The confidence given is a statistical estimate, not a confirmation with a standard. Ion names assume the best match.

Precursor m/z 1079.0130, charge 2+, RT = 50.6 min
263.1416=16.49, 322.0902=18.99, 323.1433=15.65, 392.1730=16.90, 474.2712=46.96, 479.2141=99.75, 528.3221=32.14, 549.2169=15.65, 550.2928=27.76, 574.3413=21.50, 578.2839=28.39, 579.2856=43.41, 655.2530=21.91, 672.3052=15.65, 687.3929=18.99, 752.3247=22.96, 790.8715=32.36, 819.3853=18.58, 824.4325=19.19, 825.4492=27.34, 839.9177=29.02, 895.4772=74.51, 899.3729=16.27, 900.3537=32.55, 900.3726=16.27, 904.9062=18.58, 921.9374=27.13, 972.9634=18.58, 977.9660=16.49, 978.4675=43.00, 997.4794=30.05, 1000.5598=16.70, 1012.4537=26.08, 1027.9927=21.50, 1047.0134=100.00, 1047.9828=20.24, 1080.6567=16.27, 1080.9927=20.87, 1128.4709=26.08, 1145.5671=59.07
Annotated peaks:
  474.2712 y5
  824.4325 y8
  895.4772 y9
  1145.5671 y11
  839.9177 y15^2
  977.9660 y17^2
  479.2141 b4
  578.2839 b5
  752.3247 b6
  899.3729 b7
  1012.4537 b8
  904.9062 b16-NH3^2
  550.2928 a5
  1047.0134 precursor-CH4SO^2
  900.3726 b7+i
Candidates, best first:
* SDIYVC(pam)M(ox)ISYAHNVAAQGK, probability 99%
Modified residues: propionamide on C6 and oxidation on M7 | Molecular formula: C93H145N25O30S2 | Bonds covered: 9 of 18 | Taxon: Homo sapiens | Stretches of unproven order: S1-D2, I3-Y4, S9-Y10, H12-V14, A15-K19

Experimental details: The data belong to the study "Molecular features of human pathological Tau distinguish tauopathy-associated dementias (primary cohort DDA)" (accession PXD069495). The material is from Homo sapiens. Sample details: material: cerebral cortex; clinical group: Alzheimer disease; extract: sarkosyl-insoluble fraction. Peptides were produced with trypsin as the protease. The instrument used was timsTOF Pro.